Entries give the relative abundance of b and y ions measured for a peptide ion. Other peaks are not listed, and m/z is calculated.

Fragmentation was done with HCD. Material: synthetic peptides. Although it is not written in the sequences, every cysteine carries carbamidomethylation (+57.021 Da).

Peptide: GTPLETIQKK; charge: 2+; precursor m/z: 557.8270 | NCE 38
147.113, 18 = y1 | 159.076, 15 = b2 | 256.129, 4 = b3 | 275.208, 27 = y2
403.266, 21 = y3 | 430.266, 8 = y7++ | 478.792, 81 = y8++ | 516.350, 13 = y4
529.316, 2 = y9++ | 617.398, 40 = y5 | 746.441, 100 = y6 | 859.525, 73 = y7
956.578, 40 = y8

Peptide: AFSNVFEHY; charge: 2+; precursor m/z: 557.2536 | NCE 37
182.081, 4 = y1 | 219.113, 28 = b2 | 306.145, 4 = b3 | 319.140, 100 = y2
448.183, 20 = y3 | 519.256, 1 = b5 | 595.251, 27 = y4 | 694.320, 10 = y5
808.362, 7 = y6 | 895.394, 20 = y7 | 1042.463, 1 = y8

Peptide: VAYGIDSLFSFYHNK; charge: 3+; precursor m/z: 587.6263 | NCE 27
147.113, 5 = y1 | 171.113, 53 = b2 | 261.156, 14 = y2 | 334.176, 7 = b3
391.198, 2 = b4 | 398.215, 13 = y3 | 471.727, 6 = y7++ | 528.269, 1 = y8++
561.278, 15 = y4 | 571.785, 7 = y9++ | 629.299, 18 = y10++ | 685.841, 15 = y11++
706.341, 4 = b7 | 708.346, 12 = y5 | 714.351, 55 = y12++ | 795.378, 37 = y6
795.883, 100 = y13++ | 831.402, 39 = y14++ | 942.447, 43 = y7 | 1055.531, 11 = y8
1142.563, 13 = y9 | 1257.590, 17 = y10 | 1370.674, 1 = y11 | 1427.695, 2 = y12

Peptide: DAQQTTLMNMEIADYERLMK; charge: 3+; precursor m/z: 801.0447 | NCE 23
147.113, 2 = y1 | 187.071, 20 = b2 | 315.130, 24 = b3 | 443.188, 15 = b4
544.236, 12 = b5 | 756.863, 14 = y12++ | 758.368, 5 = b7 | 822.383, 39 = y13++
839.444, 2 = y6 | 878.925, 36 = y14++ | 929.449, 73 = y15++ | 979.973, 100 = y16++
1044.002, 93 = y17++ | 1108.031, 8 = y18++

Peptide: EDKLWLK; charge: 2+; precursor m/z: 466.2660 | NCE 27
147.113, 100 = y1 | 245.077, 7 = b2 | 260.197, 45 = y2 | 344.231, 37 = y5++
373.172, 4 = b3 | 401.745, 40 = y6++ | 446.276, 65 = y3 | 486.256, 12 = b4
559.360, 55 = y4 | 672.335, 13 = b5 | 687.455, 27 = y5 | 785.419, 20 = b6
802.482, 11 = y6

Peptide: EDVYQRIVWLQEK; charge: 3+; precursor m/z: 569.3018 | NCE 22
147.113, 2 = y1 | 245.077, 10 = b2 | 344.145, 4 = b3 | 352.192, 11 = y5++
401.727, 5 = y6++ | 404.214, 6 = y3 | 452.730, 3 = b7++ | 502.264, 3 = b8++
517.298, 17 = y4 | 536.319, 27 = y8++ | 600.348, 49 = y9++ | 681.880, 78 = y10++
703.377, 100 = y5 | 731.414, 29 = y11++ | 788.928, 7 = y12++ | 802.446, 26 = y6
915.530, 3 = y7

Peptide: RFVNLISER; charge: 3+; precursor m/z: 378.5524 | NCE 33
175.119, 66 = y1 | 304.177, 16 = b2 | 372.232, 1 = b6++ | 391.194, 100 = y3
403.245, 19 = b3 | 504.278, 34 = y4 | 517.288, 83 = b4 | 617.362, 4 = y5
630.372, 33 = b5

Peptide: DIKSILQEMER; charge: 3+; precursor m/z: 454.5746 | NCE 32
175.119, 35 = y1 | 229.118, 8 = b2 | 304.162, 22 = y2 | 357.213, 9 = b3
435.202, 57 = y3 | 444.245, 19 = b4 | 557.329, 41 = b5 | 564.245, 100 = y4
567.303, 12 = y9++ | 670.413, 16 = b6 | 692.303, 61 = y5 | 805.387, 8 = y6
918.471, 4 = y7 | 1005.503, 7 = y8

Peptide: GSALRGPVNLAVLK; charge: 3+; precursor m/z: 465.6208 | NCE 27
145.061, 14 = b2 | 147.113, 8 = y1 | 216.098, 2 = b3 | 260.197, 11 = y2
272.197, 2 = y5++ | 320.182, 5 = b7++ | 329.218, 2 = y6++ | 359.265, 8 = y3
369.716, 2 = b8++ | 426.738, 2 = b9++ | 430.302, 20 = y4 | 483.280, 2 = b10++
485.283, 4 = b5 | 533.840, 12 = y10++ | 542.305, 7 = b6 | 543.386, 12 = y5
590.382, 42 = y11++ | 625.901, 100 = y12++ | 657.429, 26 = y6 | 669.417, 3 = y13++
738.426, 7 = b8 | 756.498, 3 = y7 | 852.469, 8 = b9 | 910.572, 2 = y9

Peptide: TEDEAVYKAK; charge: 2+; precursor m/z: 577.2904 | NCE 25
147.113, 29 = y1 | 218.150, 14 = y2 | 231.098, 71 = b2 | 346.124, 29 = b3
462.245, 29 = y8++ | 509.308, 29 = y4 | 608.377, 29 = y5 | 679.414, 29 = y6
808.456, 29 = y7 | 923.483, 100 = y8

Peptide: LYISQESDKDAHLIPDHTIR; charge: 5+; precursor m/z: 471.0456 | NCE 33
175.119, 8 = y1 | 263.658, 8 = y4++ | 277.155, 16 = b2 | 288.203, 4 = y2
322.191, 5 = y8+++ | 367.877, 3 = y9+++ | 369.698, 27 = y6++ | 389.251, 14 = y3
391.556, 4 = y10+++ | 426.240, 3 = y7++ | 526.310, 42 = y4 | 551.312, 4 = y9++
586.830, 2 = y10++ | 641.337, 8 = y5 | 654.661, 3 = y17+++ | 654.990, 3 = b17+++
708.391, 2 = y12++ | 738.389, 100 = y6 | 765.905, 2 = y13++ | 809.421, 5 = y14++
851.473, 16 = y7 | 873.942, 5 = y15++ | 964.557, 9 = y8 | 1101.616, 2 = y9

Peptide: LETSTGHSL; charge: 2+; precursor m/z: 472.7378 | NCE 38
110.071, 100 = imm(H) | 132.102, 17 = y1 | 219.134, 18 = y2 | 243.134, 96 = b2
356.193, 61 = y3 | 413.214, 35 = y4 | 514.262, 37 = y5 | 601.294, 31 = y6
702.342, 50 = y7 | 813.374, 15 = b8 | 831.384, 10 = y8

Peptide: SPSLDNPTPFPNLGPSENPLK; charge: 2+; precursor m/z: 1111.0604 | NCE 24
147.113, 5 = y1 | 185.092, 6 = b2 | 260.197, 1 = y2 | 272.124, 5 = b3
357.250, 35 = y3 | 385.208, 7 = b4 | 471.293, 22 = y4 | 500.235, 37 = b5
583.314, 3 = y11++ | 600.335, 3 = y5 | 614.278, 68 = b6 | 705.375, 10 = y13++
711.331, 8 = b7 | 755.899, 3 = y14++ | 784.420, 22 = y7 | 804.425, 26 = y15++
812.378, 69 = b8 | 841.441, 50 = y8 | 861.446, 23 = y16++ | 909.431, 2 = b9
918.960, 4 = y17++ | 954.525, 14 = y9 | 975.502, 5 = y18++ | 1019.018, 11 = y19++
1056.500, 38 = b10 | 1067.544, 5 = y20++ | 1068.568, 7 = y10 | 1165.621, 89 = y11
1267.595, 5 = b12 | 1312.690, 6 = y12 | 1380.679, 14 = b13 | 1409.742, 100 = y13
1437.701, 4 = b14 | 1510.790, 10 = y14 | 1607.843, 53 = y15 | 1721.886, 10 = y16
1750.828, 2 = b17 | 1836.913, 6 = y17 | 1864.871, 5 = b18

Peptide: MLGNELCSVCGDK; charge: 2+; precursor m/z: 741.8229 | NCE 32
147.113, 14 = y1 | 245.132, 55 = b2 | 262.140, 10 = y2 | 302.153, 20 = b3
319.161, 35 = y3 | 413.165, 2 = y7++ | 416.196, 7 = b4 | 479.192, 97 = y4
545.239, 13 = b5 | 578.260, 24 = y5 | 619.761, 1 = y11++ | 658.323, 3 = b6
665.292, 60 = y6 | 676.303, 4 = y12++ | 825.323, 100 = y7 | 938.407, 70 = y8
1067.450, 25 = y9 | 1181.493, 16 = y10 | 1221.506, 13 = b11 | 1238.514, 79 = y11
1351.598, 8 = y12